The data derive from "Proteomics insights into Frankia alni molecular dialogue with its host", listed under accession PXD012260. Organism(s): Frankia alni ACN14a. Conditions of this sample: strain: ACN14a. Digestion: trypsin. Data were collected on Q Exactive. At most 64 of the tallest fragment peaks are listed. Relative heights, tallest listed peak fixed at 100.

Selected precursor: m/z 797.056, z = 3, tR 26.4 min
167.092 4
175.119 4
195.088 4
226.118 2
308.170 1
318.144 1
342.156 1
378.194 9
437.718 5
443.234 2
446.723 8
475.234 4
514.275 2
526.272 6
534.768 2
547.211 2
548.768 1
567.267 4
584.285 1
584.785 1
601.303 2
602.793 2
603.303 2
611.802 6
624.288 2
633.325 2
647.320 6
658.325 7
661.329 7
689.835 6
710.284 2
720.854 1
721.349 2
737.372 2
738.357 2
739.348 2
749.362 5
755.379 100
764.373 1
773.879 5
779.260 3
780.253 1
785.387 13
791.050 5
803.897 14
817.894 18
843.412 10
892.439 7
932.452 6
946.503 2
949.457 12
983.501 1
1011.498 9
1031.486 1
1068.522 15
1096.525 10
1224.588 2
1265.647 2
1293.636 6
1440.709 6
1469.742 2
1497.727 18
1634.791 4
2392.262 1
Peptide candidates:
#1 GSGPARPGYPAGPGAFGHPGSAGGPGR: confident
Monoisotopic mass: 2388.1472 Da | Explained intensity: 87% | Backbone bonds with an ion: 15 of 26 | Protein: non-specific serine/threonine protein kinase (FRAAL0051, Q0RUK5) | Residues: 319-345 | Measured neutral mass: 2388.146 Da | Residues the ladder does not order: G1-R6, P7-Y9, P10-A11, G23-G26
Peak assignments: 167.092 GH-CO internal, 175.119 y1, 195.088 GH internal, 226.118 GPA internal, 318.144 PGY internal, 342.156 FGH internal, 378.194 y9 2+, 437.718 y10-H2O 2+, 443.234 y5, 446.723 y10 2+, 475.234 y11 2+, 514.275 y6, 526.272 b6, 534.768 b12 2+, 548.768 y12 2+, 567.267 PGAFGH internal, 584.285 y13 2+, 584.785 y13 2+ 13C, 601.303 y7, 602.793 b14-H2O 2+, 611.802 b14 2+, 647.320 b15 2+, 658.325 y8, 661.329 y15 2+, 689.835 y16 2+, 720.854 b16 2+, 737.372 y9-H2O, 738.357 y9-NH3, 749.362 b17 2+, 755.379 y9, 773.879 y18 2+, 791.050 prec-H2O 3+, 817.894 b18 2+, 843.412 b9, 892.439 y10, 932.452 y21 2+, 949.457 y11, 983.501 a11, 1011.498 b11, 1068.522 b12, 1096.525 y12, 1224.588 y14, 1265.647 a15, 1293.636 b15, 1440.709 b16, 1497.727 b17, 1634.791 b18